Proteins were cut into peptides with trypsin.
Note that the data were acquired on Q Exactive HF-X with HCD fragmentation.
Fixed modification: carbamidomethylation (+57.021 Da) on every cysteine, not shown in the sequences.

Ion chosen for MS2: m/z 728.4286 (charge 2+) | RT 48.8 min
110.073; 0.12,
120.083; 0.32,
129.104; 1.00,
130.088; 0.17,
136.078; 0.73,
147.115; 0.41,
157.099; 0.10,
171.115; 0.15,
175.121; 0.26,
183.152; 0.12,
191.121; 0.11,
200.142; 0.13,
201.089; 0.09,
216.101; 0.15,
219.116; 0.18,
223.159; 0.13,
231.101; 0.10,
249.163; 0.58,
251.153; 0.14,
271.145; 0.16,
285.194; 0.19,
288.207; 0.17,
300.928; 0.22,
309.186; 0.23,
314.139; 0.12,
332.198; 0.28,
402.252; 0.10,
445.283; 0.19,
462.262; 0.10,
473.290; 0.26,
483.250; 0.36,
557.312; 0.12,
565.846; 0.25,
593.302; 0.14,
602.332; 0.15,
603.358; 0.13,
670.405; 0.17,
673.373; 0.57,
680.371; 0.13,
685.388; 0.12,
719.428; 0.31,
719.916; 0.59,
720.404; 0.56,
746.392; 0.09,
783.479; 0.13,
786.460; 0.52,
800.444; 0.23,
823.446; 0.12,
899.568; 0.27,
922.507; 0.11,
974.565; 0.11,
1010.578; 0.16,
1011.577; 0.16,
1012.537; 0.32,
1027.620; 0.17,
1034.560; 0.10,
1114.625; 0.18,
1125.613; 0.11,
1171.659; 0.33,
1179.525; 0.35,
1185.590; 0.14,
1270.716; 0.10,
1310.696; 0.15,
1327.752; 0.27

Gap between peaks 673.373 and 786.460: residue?
It works out to 113.087, which fits leucine or isoleucine (L/I) (residue mass 113.084).

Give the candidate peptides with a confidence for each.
{"KGVGSQLIAEALNR": 0.99}

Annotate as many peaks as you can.
175.12  y1
285.19  b3
402.25  y3
473.29  y4
557.31  b6
602.33  y5
673.37  y6
719.43  prec-H2O++
719.92  prec-NH3++
783.48  b8
786.46  y7
1010.58  y9-NH3
1011.58  y9-NH3 iso1
1171.66  y11
1327.75  y13

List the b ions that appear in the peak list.
b3, b6 and b8.

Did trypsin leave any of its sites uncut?
1 in total, after K1.

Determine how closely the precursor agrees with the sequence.
The calculated m/z comes out at 728.4175, for an error of +15.2 ppm.